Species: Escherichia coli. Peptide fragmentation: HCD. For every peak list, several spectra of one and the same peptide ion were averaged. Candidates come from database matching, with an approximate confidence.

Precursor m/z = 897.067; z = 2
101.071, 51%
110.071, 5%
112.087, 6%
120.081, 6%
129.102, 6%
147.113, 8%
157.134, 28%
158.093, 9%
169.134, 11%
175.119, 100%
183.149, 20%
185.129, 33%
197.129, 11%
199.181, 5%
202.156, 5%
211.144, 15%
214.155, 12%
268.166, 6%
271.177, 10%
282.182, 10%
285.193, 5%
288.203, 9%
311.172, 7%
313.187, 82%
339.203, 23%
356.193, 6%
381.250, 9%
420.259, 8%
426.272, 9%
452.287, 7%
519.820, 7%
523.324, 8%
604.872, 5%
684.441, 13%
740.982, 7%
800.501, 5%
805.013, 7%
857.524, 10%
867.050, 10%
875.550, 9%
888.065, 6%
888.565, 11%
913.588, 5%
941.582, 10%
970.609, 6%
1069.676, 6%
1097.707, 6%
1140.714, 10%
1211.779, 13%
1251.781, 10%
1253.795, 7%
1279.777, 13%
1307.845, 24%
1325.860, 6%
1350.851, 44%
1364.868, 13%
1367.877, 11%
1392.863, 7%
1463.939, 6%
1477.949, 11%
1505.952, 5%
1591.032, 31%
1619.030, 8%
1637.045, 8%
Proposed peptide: VAAVLGAVVISAEVLLLR
Probability: 90%
Lower-ranked matches: none in contention
Molecular formula: C83H149N21O22
Backbone bonds with an ion: 5 of 17
Protein: Uncharacterized protein YhfT (yhfT, P45546)
Protein positions: 323-340
Protein's organism: Escherichia coli
Peak assignments: 175.119 -> y1, 1591.032 -> a17, 1211.779 -> y11, 1279.777 -> b14, 1364.868 -> a15, 214.155 -> a3, 1477.949 -> a16, 888.565 -> parent-NH3++, 1251.781 -> a14, 271.177 -> y2-NH3, 288.203 -> y2, 158.093 -> y1-NH3, 1619.030 -> b17, 1392.863 -> b15, 112.087 -> R-NH3 immonium, 888.065 -> parent-H2O++, 1505.952 -> b16